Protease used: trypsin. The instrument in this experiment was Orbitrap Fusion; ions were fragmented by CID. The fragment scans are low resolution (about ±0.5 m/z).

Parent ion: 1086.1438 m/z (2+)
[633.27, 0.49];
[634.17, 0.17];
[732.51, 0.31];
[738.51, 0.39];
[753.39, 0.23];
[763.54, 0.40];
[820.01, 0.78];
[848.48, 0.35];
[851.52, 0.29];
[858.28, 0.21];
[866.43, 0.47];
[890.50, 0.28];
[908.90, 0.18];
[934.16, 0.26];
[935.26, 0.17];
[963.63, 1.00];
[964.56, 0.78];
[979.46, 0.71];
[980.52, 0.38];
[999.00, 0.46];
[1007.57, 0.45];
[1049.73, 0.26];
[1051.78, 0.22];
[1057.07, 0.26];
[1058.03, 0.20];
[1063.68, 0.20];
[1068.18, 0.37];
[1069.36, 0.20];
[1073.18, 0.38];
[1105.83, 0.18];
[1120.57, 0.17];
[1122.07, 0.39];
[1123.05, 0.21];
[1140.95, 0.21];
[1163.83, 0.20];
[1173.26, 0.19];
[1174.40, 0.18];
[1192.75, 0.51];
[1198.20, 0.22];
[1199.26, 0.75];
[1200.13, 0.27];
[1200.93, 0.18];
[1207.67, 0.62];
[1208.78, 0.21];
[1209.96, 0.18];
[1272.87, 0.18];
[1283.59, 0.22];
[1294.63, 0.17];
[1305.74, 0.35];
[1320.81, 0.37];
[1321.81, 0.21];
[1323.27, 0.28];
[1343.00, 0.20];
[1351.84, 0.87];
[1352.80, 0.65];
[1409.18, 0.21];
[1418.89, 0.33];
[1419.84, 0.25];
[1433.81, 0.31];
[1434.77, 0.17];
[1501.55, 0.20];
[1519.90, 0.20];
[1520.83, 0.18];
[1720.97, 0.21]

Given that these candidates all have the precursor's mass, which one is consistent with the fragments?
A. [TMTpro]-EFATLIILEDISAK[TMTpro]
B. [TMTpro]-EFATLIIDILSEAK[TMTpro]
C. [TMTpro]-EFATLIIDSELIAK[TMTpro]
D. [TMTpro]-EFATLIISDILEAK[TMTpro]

The answer is B. In terms of matched b and y ions, the counts are 8 for A, 14 for B, 11 for C and 10 for D.

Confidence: near certain, 99%
Explained peaks: y4 738.51 | y5 +L 851.52 | y8 +IDI 1192.75 | y9 +I 1305.74 | y10 +L 1418.89 | y11 +T 1519.90 | b4 753.39 | b5 +L 866.43 | b6 +I 979.46 | b8 +ID 1207.67 | b9 +I 1320.81 | b10 +L 1433.81 | b13 +SEA 1720.97 | b5-H2O 848.48 | b6 isotope 980.52 | b8 isotope 1208.78 | b9 isotope 1321.81 | y10 isotope 1419.84 | b10 isotope 1434.77